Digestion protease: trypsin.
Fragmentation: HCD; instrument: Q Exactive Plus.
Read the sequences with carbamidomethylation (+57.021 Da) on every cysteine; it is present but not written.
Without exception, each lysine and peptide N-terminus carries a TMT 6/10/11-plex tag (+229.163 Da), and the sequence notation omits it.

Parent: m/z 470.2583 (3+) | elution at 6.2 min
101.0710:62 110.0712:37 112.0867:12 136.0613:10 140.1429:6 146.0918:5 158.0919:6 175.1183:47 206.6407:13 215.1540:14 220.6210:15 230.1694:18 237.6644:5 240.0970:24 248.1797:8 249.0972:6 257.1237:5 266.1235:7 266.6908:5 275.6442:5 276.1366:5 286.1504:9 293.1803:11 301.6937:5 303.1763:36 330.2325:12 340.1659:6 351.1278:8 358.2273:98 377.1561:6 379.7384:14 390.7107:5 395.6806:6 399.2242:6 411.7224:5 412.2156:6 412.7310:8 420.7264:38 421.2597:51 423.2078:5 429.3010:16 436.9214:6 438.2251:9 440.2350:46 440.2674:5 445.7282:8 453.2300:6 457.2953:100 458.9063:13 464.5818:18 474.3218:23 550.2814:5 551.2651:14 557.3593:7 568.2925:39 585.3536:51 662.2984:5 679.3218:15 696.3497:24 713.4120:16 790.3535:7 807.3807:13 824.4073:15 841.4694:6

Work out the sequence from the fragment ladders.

Given a precursor m/z of 470.2583 and a charge of 3+, the neutral mass equals 1407.753 Da.

Beginning at water plus a proton (19.018), read the y ions from the C-terminus:
y1 175.1183: +156.1005 = R
y2 303.1763: +128.0580 = Q
y3 440.2350: +137.0587 = H
y4 568.2925: +128.0575 = Q
y5 696.3497: +128.0572 = Q
y6 824.4073: +128.0576 = Q
Remaining mass between the last y ion and MH+: 584.35 = a gap that this step does not resolve

From a start of one proton (1.007), the b ions read from the N-terminal end:
b1 358.2273: +357.2200 = Q with the terminal +229.16
b2 457.2953: +99.0680 = V
b3 585.3536: +128.0583 = Q
b4 713.4120: +128.0584 = Q
b5 841.4694: +128.0574 = Q

With a calculated mass of 1407.753 Da, QVQQQQHQR is the matched peptide.

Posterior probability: 99%
Matched peaks:
457.30,b2+
358.23,b1+
101.07,imm(Q)
585.35,b3+
175.12,y1+
440.24,y3+
568.29,y4+
110.07,imm(H)
303.18,y2+
696.35,y5+
230.17,intact tag
464.58,precursor-NH3+++
713.41,b4+
429.30,a2+
679.32,y5-NH3+
824.41,y6+
220.62,y3++
551.27,y4-NH3+
807.38,y6-NH3+
112.09,imm(R-NH3)
330.23,a1+
286.15,y2-NH3+
266.12,internal QH
557.36,a3+
158.09,y1-NH3+
340.17,y5-NH3++
841.47,b5+
440.27,b2-NH3+
550.28,y4-H2O+
423.21,y3-NH3+
257.12,internal QQ
276.14,y4-NH3++